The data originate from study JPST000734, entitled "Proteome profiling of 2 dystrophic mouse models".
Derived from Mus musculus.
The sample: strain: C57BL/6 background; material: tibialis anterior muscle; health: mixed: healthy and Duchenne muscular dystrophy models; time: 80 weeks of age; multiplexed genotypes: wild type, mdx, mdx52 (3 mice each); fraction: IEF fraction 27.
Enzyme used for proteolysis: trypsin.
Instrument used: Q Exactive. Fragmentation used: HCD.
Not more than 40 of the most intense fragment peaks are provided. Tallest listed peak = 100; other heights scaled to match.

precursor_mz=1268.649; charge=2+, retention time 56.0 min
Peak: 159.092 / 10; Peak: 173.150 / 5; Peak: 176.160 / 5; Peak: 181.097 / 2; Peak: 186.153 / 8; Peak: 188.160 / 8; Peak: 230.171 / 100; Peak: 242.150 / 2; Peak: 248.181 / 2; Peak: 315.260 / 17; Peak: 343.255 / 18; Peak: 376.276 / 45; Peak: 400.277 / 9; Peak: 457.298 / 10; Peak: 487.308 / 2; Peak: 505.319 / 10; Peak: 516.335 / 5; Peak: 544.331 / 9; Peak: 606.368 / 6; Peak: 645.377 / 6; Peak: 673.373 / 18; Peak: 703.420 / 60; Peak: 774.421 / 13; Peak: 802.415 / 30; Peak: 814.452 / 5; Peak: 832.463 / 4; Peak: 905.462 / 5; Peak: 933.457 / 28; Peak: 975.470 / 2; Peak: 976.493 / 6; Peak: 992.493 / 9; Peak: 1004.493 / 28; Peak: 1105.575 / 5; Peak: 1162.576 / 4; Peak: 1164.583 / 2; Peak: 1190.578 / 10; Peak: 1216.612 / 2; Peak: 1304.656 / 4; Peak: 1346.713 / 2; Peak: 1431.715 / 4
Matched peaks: y1 (376.276); y2 (505.319); y3 (606.368); y4 (703.420); y5 (832.463); y6 (992.493); y7 (1105.575); y9 (1346.713); b1 (343.255); b2 (400.277); b3 (457.298); b4 (544.331); b5 (673.373); b6 (802.415); b7 (933.457); b8 (1004.493); b9 (1190.578); b11 (1431.715); y2-H2O (487.308); y5-H2O (814.452); y6-NH3 (975.470); y8-NH3 (1216.612); a1 (315.260); a4 (516.335); a5 (645.377); a6 (774.421); a7 (905.462); a8 (976.493); a9 (1162.576); int(LQ) (242.150); imm(W) (159.092); whole tag (230.171)
First choice: (+229.16)-IGGSEEMAWLQIC(+57.02)EPTEK(+229.16)
Match confidence: very high, 99%
Lower-ranked matches: nothing close
Mods: a TMT 6/10/11-plex tag on the N-terminus, carbamidomethylation on C13 and a TMT 6/10/11-plex tag on K18; Molecular formula: C105[13C]8H180N24[15N]2O35S2; Calculated mass: 2535.2755 Da; Bonds covered: 16 of 17; Taxon: Mus musculus